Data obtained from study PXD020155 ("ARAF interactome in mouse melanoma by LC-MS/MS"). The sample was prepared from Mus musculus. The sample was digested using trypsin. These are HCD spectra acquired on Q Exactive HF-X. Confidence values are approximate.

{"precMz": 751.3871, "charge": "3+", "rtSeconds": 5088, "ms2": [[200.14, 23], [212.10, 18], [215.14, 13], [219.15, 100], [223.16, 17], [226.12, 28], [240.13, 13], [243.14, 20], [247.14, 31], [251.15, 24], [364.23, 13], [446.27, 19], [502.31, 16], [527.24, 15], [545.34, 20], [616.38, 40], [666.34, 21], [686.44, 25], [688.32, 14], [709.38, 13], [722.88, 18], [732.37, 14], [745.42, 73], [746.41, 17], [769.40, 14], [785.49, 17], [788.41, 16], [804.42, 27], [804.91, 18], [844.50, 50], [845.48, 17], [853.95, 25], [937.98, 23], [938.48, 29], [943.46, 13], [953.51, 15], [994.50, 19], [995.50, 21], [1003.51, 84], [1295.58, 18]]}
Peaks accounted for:
- y(4), 446.27
- y(5) +V, 545.34
- y(6) +A, 616.38
- y(7) +E, 745.42
- y(8) +V, 844.50
- y(14)(2+), 788.41
- y(18)(2+), 1003.51
- b(2) +FV, 247.14
- b(11), 1295.58
- y(18)-H2O(2+), 994.50
- a(2), 219.15
- internal TL, 215.14
- internal NK, 243.14
Proposed peptide: FVSDVEKEMETLVEAVNKGK - 0.90
PTMs: none
Error: -0.5 ppm
Intensity explained: 50%
Backbone bonds with an ion: 8 of 19
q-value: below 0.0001
Organism: Mus musculus
Residues whose order the peaks leave open: F1-V2, S3-E6, K7-T11, N17-K20